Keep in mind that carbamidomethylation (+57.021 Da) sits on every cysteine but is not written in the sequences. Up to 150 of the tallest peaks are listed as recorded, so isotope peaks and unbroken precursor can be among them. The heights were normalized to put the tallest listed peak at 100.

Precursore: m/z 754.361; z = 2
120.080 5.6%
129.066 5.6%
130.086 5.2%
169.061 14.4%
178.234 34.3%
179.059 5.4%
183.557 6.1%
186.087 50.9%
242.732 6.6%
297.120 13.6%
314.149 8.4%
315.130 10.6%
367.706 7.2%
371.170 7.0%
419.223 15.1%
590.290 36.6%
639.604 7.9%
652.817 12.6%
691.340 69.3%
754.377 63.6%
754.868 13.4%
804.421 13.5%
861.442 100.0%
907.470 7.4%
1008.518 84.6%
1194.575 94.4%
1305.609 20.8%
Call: GQQGEFGLTGNSGQK
Conf.: 99%
Modified residues: none | Molecular formula: C62H98N20O24 | Intensity explained: 78% | Bonds covered: 9 of 14 | Residues whose order the peaks leave open: G1-Q2, G10-N11, S12-K15
Explained peaks:
  120.080 imm. F
  130.086 y1-NH3
  169.061 b2-NH3
  186.087 b2
  297.120 b3-NH3
  314.149 b3
  315.130 int(QGE)
  371.170 b4
  419.223 y4
  590.290 y6
  652.817 y13-H2O(2+)
  691.340 y7
  804.421 y8
  861.442 y9
  1008.518 y10
  1194.575 y12
  1305.609 y13-NH3

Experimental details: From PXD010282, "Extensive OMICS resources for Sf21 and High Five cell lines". The study covers Spodoptera frugiperda and Trichoplusia ni. Experimental condition: strain: High Five; material: cells; extract: tryptic peptides, high pH reversed-phase prefractionated; method: MaxQuant Andromeda peak list, HCD FTMS. Peptides were generated by digestion with trypsin. The peak lists were processed by MaxQuant, which moves fragments of known charge to their 1+ m/z.